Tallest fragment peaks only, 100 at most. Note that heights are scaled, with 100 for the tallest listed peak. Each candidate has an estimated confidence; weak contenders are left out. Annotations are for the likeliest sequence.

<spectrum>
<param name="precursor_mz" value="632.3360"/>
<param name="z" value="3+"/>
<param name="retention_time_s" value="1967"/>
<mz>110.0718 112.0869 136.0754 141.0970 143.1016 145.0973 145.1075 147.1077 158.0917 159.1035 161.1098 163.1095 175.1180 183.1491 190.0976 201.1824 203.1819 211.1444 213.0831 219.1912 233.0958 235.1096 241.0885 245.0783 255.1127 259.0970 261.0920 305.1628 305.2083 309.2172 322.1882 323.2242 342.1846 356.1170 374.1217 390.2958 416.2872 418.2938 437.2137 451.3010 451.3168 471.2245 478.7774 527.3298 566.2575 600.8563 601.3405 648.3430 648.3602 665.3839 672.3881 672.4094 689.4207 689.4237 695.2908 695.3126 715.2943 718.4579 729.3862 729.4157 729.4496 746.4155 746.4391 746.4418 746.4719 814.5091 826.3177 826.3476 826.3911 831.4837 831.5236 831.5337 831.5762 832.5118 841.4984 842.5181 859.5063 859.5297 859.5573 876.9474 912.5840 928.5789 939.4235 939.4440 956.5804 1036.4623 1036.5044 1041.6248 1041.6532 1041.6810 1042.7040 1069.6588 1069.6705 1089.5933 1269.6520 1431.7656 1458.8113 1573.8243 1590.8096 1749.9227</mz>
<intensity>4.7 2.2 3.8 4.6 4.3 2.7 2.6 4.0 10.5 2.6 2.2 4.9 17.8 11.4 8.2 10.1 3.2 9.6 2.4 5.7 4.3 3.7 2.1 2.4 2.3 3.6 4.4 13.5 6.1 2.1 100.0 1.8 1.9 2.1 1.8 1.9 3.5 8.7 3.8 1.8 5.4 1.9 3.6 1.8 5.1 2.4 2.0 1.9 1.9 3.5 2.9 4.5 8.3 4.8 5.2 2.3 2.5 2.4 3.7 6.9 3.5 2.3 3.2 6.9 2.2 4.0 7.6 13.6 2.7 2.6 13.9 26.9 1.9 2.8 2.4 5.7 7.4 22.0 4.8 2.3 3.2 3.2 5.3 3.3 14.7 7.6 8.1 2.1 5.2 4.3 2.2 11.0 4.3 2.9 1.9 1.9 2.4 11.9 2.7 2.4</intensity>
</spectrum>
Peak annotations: 175.1180 [y1], 322.1882 [y2], 437.2137 [y3], 566.2575 [y4], 695.2908 [y5], 826.3476 [y6], 939.4235 [y7], 1036.4623 [y8], 418.2938 [b1], 689.4237 [b3], 746.4418 [b4], 859.5297 [b5], 956.5804 [b6], 1069.6705 [b7], 600.8563 [b8++], 665.3839 [b9++], 1458.8113 [b10], 1573.8243 [b11], 158.0917 [y1-NH3], 305.1628 [y2-NH3], 672.3881 [b3-NH3], 729.4157 [b4-NH3], 842.5181 [b5-NH3], 390.2958 [a1], 831.5337 [a5], 183.1491 [int(LP-CO)], 211.1444 [int(LP)], 233.0958 [int(ME-CO)], 245.0783 [int(ED)], 261.0920 [int(ME)], 342.1846 [int(PLM)], 374.1217 [int(EED)], 471.2245 [int(PLME)], 715.2943 [int(PLMEED)], 112.0869 [R-NH3 immonium]
ID: (+304.21)-LRDGLPLMEEDFR (confident)
Modified residues: an iTRAQ 8-plex tag on the N-terminus
Formula: C76[13C]7H135N22[15N]O25S
Bonds covered: 11 of 12
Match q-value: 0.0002
Measured neutral mass: 1893.986 Da
Stretches of unproven order: R2-D3

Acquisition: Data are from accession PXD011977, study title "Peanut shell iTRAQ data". The sample was obtained from Arachis hypogaea. Recorded for this sample: run type: fraction series; material: shell; extract: high-pH reversed-phase peptide fraction; itraq channels: mixed treatment conditions. Proteins were proteolysed with trypsin. Instrument: TripleTOF 5600.